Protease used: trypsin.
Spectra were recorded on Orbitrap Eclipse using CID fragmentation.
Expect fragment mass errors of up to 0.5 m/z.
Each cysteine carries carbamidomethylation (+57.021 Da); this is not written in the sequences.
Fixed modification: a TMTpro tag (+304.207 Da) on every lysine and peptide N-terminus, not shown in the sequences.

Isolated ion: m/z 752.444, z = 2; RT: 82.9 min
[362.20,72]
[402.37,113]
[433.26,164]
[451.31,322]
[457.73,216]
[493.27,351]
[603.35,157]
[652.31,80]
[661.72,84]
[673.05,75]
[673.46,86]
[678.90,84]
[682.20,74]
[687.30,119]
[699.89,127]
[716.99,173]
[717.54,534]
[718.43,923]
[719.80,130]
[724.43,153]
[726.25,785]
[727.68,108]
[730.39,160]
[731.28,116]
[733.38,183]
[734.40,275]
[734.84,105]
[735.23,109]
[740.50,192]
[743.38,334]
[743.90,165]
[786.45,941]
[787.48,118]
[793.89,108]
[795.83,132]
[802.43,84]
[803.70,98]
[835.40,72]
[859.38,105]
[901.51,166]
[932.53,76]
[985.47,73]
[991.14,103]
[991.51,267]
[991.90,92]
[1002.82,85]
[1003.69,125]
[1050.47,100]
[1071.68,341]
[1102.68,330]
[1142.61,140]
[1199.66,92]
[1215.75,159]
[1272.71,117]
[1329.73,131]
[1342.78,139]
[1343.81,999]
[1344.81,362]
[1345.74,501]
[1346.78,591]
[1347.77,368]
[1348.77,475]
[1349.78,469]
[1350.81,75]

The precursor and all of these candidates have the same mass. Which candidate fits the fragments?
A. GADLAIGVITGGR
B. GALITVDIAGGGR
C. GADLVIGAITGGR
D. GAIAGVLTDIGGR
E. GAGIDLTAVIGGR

E
For the b and y ions, the match counts are 8 for A, 9 for B, 8 for C, 10 for D and 17 for E.

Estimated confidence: 99%
Annotation: {"362.20": "b1", "402.37": "y4", "433.26": "b2", "451.31": "y9++", "603.35": "b4", "673.46": "y7", "718.43": "b5", "743.38": "precursor-H2O++", "786.45": "y8", "787.48": "y8 13C", "901.51": "y9", "932.53": "b7", "985.47": "b8-H2O", "1003.69": "b8", "1071.68": "y11", "1102.68": "b9", "1142.61": "y12", "1215.75": "b10", "1272.71": "b11", "1329.73": "b12"}